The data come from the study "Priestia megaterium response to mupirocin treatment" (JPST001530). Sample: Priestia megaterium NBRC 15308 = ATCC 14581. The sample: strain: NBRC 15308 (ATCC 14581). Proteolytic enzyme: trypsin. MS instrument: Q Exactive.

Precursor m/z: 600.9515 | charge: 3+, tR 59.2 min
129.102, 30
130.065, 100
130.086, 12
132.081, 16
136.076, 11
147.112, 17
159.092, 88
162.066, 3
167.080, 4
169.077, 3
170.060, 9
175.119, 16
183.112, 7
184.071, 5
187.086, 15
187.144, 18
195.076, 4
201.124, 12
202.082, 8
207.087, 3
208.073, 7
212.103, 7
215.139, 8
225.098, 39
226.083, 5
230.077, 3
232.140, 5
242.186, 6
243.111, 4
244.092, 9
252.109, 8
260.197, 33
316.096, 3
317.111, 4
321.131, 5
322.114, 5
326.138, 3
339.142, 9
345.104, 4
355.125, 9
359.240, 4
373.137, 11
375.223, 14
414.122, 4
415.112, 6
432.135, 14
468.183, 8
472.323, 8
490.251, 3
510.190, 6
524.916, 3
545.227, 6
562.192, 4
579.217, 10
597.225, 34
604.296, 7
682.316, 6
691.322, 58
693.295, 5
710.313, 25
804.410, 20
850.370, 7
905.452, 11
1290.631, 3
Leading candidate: SHNEEIWTLSNDDLK 0.99
Calculated mass: 1799.8326 Da | Error: +0.0 ppm | Share of listed intensity explained: 68% | Backbone bonds with an ion: 13 of 14 | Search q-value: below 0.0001 | Protein: YwhD family protein (BG04_2188, A0A0B6AVU0) | Order not fixed by the main ion series: S1-H2
Annotation: y1-H2O (129.102); y1-NH3 (130.086); y1 (147.112); Imm-W (159.092); internal LS-H2O (183.112); internal SN-H2O (184.071); internal TL-CO (187.144); internal LS (201.124); internal SN (202.082); b2-H2O (207.087); internal TL (215.139); b2 (225.098); b4-NH3^2 (226.083); internal ND (230.077); y2-H2O (242.186); internal NE (244.092); internal HN (252.109); y2 (260.197); internal SND (317.111); b3-H2O (321.131); b3-NH3 (322.114); b3 (339.142); internal NDD (345.104); internal NEE-H2O (355.125); internal NEE (373.137); y3 (375.223); internal SNDD (432.135); b4 (468.183); y4 (490.251); b5-H2O (579.217); b5 (597.225); y5 (604.296); a6 (682.316); y6 (691.322); b6 (710.313); y7 (804.410); y8 (905.452)